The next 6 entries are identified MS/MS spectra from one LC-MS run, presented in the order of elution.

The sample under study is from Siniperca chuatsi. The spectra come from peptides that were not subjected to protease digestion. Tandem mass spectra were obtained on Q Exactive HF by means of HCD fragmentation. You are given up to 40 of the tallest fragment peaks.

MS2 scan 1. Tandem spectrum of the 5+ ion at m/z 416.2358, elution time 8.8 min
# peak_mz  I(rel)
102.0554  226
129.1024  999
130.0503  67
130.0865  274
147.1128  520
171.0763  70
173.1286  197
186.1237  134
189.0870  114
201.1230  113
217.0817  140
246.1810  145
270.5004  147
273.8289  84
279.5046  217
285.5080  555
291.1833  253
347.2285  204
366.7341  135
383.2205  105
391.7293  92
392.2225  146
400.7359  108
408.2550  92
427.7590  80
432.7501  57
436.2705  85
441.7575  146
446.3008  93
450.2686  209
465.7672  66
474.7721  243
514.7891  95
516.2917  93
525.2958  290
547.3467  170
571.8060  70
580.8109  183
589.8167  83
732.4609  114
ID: KKEGGKATVETDTGKTVTVK (confident, 99%)
Peak identities: b(2)^2 at 129.1024, y(1) at 147.1128, y(10)^2 at 525.2958, y(1)-NH3 at 130.0865, y(9)^2 at 474.7721, E immonium at 102.0554, b(9)^2 at 450.2686, y(3) at 347.2285, internal-TV-CO at 173.1286, y(11)-H2O^2 at 580.8109, y(5) at 547.3467, b(9)-NH3^2 at 441.7575, b(8)-NH3^2 at 392.2225, y(2) at 246.1810, internal-TD at 217.0817, y(7)^2 at 366.7341, internal-GK at 186.1237, y(7) at 732.4609, internal-TD-CO at 189.0870, internal-TV at 201.1230, b(8)^2 at 400.7359, b(10)^2 at 514.7891, y(4) at 446.3008, y(10)-H2O^2 at 516.2917, b(8)-H2O^2 at 391.7293, y(8)-H2O^2 at 408.2550, y(11)^2 at 589.8167, y(9)-H2O^2 at 465.7672

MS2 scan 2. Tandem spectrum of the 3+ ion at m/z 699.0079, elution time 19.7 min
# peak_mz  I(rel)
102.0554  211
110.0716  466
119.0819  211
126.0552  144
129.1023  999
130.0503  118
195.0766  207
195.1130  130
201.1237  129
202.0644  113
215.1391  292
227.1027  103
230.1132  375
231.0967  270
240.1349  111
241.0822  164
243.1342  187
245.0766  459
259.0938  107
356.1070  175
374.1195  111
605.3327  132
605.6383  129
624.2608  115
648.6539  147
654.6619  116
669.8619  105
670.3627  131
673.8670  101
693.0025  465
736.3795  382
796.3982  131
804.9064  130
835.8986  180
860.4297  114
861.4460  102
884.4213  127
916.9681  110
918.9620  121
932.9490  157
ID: EEDIHPRNPPKYDKIED (probable, 90%)
Peak identities: H immonium at 110.0716, parent-H2O^3 at 693.0025, y(2)-H2O at 245.0766, y(12)^2 at 736.3795, internal-IE-CO at 215.1391, a(2) at 231.0967, a(1) at 102.0554, internal-IE at 243.1342, b(3)-H2O at 356.1070, b(2)-H2O at 241.0822, y(13)-NH3^2 at 796.3982, internal-PP at 195.1130, y(13)^2 at 804.9064, y(15)^2 at 918.9620, b(5) at 624.2608, b(14)^2 at 860.4297, b(3) at 374.1195, b(15)^2 at 916.9681, b(2) at 259.0938, y(14)^2 at 861.4460

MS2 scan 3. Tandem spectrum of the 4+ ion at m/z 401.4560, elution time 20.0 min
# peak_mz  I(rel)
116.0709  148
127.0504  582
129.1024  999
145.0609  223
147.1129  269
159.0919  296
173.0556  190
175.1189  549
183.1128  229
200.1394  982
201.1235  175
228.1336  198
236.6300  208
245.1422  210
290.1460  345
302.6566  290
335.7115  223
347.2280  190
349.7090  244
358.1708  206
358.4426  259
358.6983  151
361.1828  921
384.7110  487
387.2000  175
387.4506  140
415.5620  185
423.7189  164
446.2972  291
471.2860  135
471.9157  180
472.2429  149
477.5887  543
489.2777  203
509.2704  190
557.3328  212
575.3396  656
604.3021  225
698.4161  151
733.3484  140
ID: GDWRKNIEDKADR (confident, 99%)
Peak identities: internal-KA at 200.1394, y(3) at 361.1828, y(1) at 175.1189, y(11)^3 at 477.5887, y(2) at 290.1460, W immonium at 159.0919, y(5)^2 at 302.6566, y(11)^4 at 358.4426, y(5) at 604.3021, a(2) at 145.0609, y(4)^2 at 245.1422, y(4)-NH3^2 at 236.6300, y(6)-H2O^2 at 358.1708, y(4) at 489.2777, internal-NI at 228.1336, b(2) at 173.0556, y(10)^3 at 415.5620, y(12)^4 at 387.2000, y(7)^2 at 423.7189, y(6) at 733.3484, y(12)^4 isotope at 387.4506, internal-WRK at 471.2860

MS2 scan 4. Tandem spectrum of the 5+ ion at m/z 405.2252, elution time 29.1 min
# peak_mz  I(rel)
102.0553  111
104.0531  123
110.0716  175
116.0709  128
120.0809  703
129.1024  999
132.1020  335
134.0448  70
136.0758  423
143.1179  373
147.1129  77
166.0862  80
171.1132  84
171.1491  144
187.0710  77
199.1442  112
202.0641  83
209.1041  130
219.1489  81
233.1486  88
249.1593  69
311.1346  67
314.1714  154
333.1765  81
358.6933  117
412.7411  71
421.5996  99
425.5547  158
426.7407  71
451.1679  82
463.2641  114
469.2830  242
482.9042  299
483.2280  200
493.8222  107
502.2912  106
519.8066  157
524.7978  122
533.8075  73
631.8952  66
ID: VVDADEMYLKGKLVKKEG (probable, 90%)
Peak identities: Y immonium at 136.0758, b(3) at 314.1714, a(2) at 171.1491, M immonium at 104.0531, b(2) at 199.1442, E immonium at 102.0553, y(9)^2 at 493.8222, y(11)^3 at 421.5996, y(3) at 333.1765, y(2)-H2O at 187.0710, y(11)^2 at 631.8952

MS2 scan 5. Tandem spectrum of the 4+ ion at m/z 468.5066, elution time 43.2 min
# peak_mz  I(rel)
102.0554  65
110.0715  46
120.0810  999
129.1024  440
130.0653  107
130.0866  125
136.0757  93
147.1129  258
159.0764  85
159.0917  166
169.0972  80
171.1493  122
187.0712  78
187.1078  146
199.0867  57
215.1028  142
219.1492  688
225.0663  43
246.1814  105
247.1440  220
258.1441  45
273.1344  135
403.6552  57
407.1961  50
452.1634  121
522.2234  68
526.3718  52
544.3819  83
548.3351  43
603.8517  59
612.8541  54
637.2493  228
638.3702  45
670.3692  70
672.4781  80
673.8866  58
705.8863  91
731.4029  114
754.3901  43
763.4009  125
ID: FVVDADEM(ox)YLKGKLVK (confident, 99%)
Peak identities: F immonium at 120.0810, a(2) at 219.1492, y(1)-H2O at 129.1024, y(1) at 147.1129, b(2) at 247.1440, internal-VD-CO at 187.1078, internal-VD at 215.1028, y(1)-NH3 at 130.0866, y(13)^2 at 763.4009, y(13)-CH4SO^2 at 731.4029, y(2) at 246.1814, Y immonium at 136.0757, y(12)^2 at 705.8863, internal-DA-CO at 159.0764, y(5) at 544.3819, y(6) at 672.4781, internal-DA at 187.0712, y(11)^2 at 670.3692, E immonium at 102.0554, y(10)-H2O^2 at 603.8517, y(12)-CH4SO^2 at 673.8866, y(10)^2 at 612.8541, y(11)-CH4SO^2 at 638.3702, y(13)-H2O^2 at 754.3901, y(9)^2 at 548.3351

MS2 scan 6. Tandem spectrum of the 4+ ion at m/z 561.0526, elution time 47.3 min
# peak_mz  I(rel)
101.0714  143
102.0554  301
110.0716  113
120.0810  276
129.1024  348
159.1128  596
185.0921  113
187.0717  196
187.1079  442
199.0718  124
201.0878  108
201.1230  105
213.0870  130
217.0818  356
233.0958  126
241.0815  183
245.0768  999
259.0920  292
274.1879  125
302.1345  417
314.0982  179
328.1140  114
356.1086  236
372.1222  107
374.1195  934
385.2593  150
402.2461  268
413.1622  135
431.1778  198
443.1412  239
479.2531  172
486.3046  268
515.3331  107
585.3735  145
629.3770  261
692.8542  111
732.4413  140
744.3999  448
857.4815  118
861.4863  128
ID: KKQADSVAELGEQIDNLQRV (probable, 90%)
Peak identities: y(6) at 744.3999, internal-DSV at 302.1345, b(2)^2 at 129.1024, E immonium at 102.0554, y(3) at 402.2461, y(5) at 629.3770, b(9)^2 at 479.2531, b(3) at 385.2593, Q immonium at 101.0714, y(2) at 274.1879, y(7) at 857.4815, b(13)^2 at 692.8542, y(4) at 515.3331